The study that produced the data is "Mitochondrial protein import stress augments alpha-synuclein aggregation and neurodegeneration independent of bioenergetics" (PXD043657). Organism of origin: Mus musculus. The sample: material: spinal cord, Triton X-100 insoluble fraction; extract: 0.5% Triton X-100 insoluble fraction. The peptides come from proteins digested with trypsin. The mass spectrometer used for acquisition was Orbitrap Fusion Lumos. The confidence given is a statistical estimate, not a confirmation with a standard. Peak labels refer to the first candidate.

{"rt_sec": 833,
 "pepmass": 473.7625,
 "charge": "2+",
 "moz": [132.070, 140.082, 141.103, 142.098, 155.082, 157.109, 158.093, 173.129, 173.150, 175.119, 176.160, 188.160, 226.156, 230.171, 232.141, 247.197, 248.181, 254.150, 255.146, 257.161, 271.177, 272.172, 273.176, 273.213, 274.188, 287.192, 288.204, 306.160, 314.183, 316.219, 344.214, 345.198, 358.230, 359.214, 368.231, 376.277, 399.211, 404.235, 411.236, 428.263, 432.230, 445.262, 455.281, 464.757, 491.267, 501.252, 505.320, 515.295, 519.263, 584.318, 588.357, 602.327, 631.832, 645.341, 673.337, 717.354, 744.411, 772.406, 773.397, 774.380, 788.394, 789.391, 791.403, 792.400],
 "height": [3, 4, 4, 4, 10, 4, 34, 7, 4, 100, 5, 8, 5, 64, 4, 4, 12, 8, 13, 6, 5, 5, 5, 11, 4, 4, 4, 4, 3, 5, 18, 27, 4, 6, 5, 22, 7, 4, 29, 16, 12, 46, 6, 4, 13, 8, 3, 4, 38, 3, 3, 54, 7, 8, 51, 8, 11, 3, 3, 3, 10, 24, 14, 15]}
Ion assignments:
175.119 y1 +R
274.188 y2 +V
428.263 y4 +PG
515.295 y5 +S
602.327 y6 +S
345.198 b1 +[TMT6plex]-D
432.230 b2 +S
519.263 b3 +S
673.337 b5 +PG
772.406 b6 +V
157.109 y1-H2O
158.093 y1-NH3
257.161 y2-NH3
314.183 y3-NH3
411.236 y4-NH3
584.318 y6-H2O
501.252 b3-H2O
404.235 a2
491.267 a3
645.341 a5
744.411 a6
464.757 precursor-H2O^2
155.082 int(PG)
254.150 int(PGV)
230.171 cleaved tag
Peptide: [TMT6plex]-DSSPGVR (0.95)
Modified residues: a TMT 6/10/11-plex tag on the N-terminus | Formula: C36[13C]4H68N11[15N]O14 | Organism: Mus musculus | Order not fixed by the main ion series: P4-G5